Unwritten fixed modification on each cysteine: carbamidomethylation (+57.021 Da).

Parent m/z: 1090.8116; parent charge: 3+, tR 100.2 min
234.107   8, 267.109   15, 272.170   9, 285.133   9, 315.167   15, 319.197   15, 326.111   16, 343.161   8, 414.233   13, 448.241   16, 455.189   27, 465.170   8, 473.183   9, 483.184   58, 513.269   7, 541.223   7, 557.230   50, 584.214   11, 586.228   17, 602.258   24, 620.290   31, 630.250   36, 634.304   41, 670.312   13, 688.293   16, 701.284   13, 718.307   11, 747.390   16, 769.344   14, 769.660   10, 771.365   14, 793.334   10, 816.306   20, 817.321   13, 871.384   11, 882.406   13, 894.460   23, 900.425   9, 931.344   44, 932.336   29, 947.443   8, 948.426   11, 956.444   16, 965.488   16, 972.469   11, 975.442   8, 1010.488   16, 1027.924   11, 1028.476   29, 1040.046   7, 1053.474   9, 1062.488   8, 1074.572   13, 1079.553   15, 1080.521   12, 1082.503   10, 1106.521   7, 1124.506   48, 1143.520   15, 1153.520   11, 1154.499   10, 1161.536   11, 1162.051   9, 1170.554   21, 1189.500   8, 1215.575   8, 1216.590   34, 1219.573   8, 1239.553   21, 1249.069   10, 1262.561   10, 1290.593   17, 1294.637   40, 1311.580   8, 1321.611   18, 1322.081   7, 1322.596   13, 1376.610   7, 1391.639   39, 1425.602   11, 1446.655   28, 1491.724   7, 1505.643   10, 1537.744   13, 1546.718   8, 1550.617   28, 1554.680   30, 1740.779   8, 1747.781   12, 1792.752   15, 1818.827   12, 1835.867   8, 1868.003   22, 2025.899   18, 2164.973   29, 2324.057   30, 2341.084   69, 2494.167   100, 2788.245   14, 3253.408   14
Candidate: DTEHFADDPNRHDIEFDHNAFLGEETAK
Certainty: 0.99
Modifications: none | Formula: C141H200N40O51 | Theoretical neutral mass: 3269.4286 Da | Error: -4.8 ppm | Bond coverage: 16 of 27 | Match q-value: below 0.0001 | From protein: Reticulocalbin-3 (A0A3Q0KPD3) | Position in protein: 32-59 | Precursor neutral mass: 3269.413 Da
Identified fragments: 483.184 is b4+ | 931.344 is b8+ | 634.304 is y6+ | 630.250 is b5+ | 1216.590 is y11+ | 620.290 is int(PNRHD) | 1550.617 is b13+ | 455.189 is a4+ | 602.258 is a5+ | 894.460 is y8+ | 1170.554 is y20++ | 816.306 is b7+ | 965.488 is y9+ | 747.390 is y7+ | 448.241 is y4+ | 1079.553 is y10+ | 1792.752 is b15+ | 319.197 is y3+ | 2788.245 is y24+ | 701.284 is b6+ | 1818.827 is y16-NH3+ | 718.307 is b12++ | 1027.924 is b17++ | 1161.536 is y20-H2O++ | 1162.051 is y20-NH3++ | 1835.867 is y16+ | 1219.573 is y21-NH3++ | 465.170 is b4-H2O+

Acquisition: The sample is from Schistosoma mansoni. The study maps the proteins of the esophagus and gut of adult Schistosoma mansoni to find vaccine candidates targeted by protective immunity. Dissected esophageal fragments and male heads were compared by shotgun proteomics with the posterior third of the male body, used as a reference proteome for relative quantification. Sample conditions: material: male head; time: adult, 45 days after mouse infection; sex: male. The digesting enzyme was trypsin.